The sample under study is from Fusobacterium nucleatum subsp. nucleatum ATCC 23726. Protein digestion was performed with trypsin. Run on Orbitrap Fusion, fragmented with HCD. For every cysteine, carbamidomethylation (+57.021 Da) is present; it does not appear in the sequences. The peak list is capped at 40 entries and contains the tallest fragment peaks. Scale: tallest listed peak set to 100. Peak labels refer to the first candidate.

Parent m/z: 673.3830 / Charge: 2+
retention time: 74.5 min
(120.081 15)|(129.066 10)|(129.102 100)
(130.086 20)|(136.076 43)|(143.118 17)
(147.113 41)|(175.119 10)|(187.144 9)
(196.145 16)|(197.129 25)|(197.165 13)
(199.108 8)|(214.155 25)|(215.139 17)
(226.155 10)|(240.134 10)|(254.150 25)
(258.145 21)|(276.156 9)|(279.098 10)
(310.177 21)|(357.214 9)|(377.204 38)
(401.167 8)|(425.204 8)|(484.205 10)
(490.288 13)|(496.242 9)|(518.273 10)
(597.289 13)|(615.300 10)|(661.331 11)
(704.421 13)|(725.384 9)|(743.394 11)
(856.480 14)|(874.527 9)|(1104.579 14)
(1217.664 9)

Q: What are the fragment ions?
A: [(129.102, "y1-H2O"), (147.113, "y1"), (377.204, "y3"), (258.145, "y2-H2O"), (130.086, "y1-NH3"), (1104.579, "y10"), (856.480, "b8"), (490.288, "y4"), (704.421, "y6"), (743.394, "b7"), (276.156, "y2"), (1217.664, "y11"), (874.527, "y8"), (725.384, "b7-H2O"), (357.214, "b3"), (401.167, "int LDN[+0.9840]G")]

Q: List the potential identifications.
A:
  KLDN[+0.9840]GITLITEK - high, 99%